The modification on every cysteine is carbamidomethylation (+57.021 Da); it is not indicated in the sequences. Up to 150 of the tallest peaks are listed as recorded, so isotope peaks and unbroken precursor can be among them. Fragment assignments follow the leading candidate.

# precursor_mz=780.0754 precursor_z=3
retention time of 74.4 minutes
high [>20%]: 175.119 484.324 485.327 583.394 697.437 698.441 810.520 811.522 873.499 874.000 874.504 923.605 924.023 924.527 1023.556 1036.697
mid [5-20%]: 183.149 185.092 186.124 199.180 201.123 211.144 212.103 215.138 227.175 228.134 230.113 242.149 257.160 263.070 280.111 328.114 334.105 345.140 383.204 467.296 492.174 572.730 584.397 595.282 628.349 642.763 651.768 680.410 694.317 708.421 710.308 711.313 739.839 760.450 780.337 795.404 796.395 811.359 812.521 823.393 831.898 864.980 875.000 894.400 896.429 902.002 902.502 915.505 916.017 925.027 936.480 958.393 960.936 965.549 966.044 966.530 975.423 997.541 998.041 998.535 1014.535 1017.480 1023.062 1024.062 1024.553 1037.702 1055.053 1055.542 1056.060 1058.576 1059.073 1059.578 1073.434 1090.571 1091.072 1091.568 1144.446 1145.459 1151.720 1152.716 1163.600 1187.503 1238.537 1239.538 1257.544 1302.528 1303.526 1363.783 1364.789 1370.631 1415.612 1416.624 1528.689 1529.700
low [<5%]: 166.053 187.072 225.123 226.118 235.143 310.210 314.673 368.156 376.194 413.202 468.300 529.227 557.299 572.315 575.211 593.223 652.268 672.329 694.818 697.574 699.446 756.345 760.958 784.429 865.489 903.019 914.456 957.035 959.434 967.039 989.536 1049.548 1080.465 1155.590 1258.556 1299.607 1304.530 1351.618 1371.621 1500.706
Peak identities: y1 at 175.119, int(PL-CO) at 183.149, int(AD) at 187.072, int(IL-CO) at 199.180, int(PL) at 211.144, b3-H2O at 212.103, int(IL) at 227.175, int(IN) at 228.134, b3 at 230.113, y2-NH3 at 257.160, int(DM[Oxidation]) at 263.070, int(VPL) at 310.210, int(PDD) at 328.114, int(ADM[Oxidation]) at 334.105, b4 at 345.140, int(PER) at 383.204, y4-NH3 at 467.296, y4-NH3 isotope at 468.300, y4 at 484.324, y4 isotope at 485.327, b5 at 492.174, b6-CH4SO at 529.227, b6-H2O at 575.211, y5 at 583.394, y5 isotope at 584.397, b6 at 593.223, int(PERPD) at 595.282, b12-H2O++ at 642.763, b12++ at 651.768, b12++ isotope at 652.268, y6-NH3 at 680.410, y6 at 697.437, y6 isotope at 698.441, y6 2nd isotope at 699.446, int(PERPDD) at 710.308, int(PERPDD) isotope at 711.313, b14-NH3++ at 756.345, y13++ at 760.450, y7 at 810.520, y7 isotope at 811.522, y7 2nd isotope at 812.521, y15-NH3++ at 864.980, y15-NH3++ isotope at 865.489, y15++ at 873.499, y15++ isotope at 874.000, y15++ 2nd isotope at 874.504, y15++ 3rd isotope at 875.000, y16-NH3++ at 915.505, y8 at 923.605, y16++ at 924.023, y16++ isotope at 924.527, y16++ 2nd isotope at 925.027, b9-NH3 at 958.393, b9 at 975.423, y17++ at 997.541, y17++ isotope at 998.041, y17++ 2nd isotope at 998.535, y18-CH4SO++ at 1023.062, y18-CH4SO++ isotope at 1023.556, y18-CH4SO++ 2nd isotope at 1024.062, y9 at 1036.697, y9 isotope at 1037.702, y18++ at 1055.053, y19-CH4SO++ at 1058.576, y19-CH4SO++ isotope at 1059.073, y19-CH4SO++ 2nd isotope at 1059.578, y19++ at 1090.571, y19++ isotope at 1091.072, y19++ 2nd isotope at 1091.568, y10 at 1151.720, y10 isotope at 1152.716, b11 at 1187.503, b12-CH4SO at 1238.537, b12-CH4SO isotope at 1239.538, b12 at 1302.528, b12 isotope at 1303.526, b12 2nd isotope at 1304.530, b13-CH4SO at 1351.618, y12 at 1363.783, y12 isotope at 1364.789, b13 at 1415.612, b13 isotope at 1416.624, a14 at 1500.706, b14 at 1528.689, b14 isotope at 1529.700
Suggested sequence: SAADM[Oxidation]TPERPDDILINVPLVR (99%)
Chemical formula: C100H168N28O34S; Monoisotopic mass: 2337.1998 Da; Share of listed intensity explained: 78%; Residues whose order the peaks leave open: S1-A2, P7-E8, P10-D11, P18-V20

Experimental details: The sample is from Dreissena polymorpha. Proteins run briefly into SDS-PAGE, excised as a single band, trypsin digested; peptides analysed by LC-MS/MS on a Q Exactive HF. Protein digestion was performed with trypsin.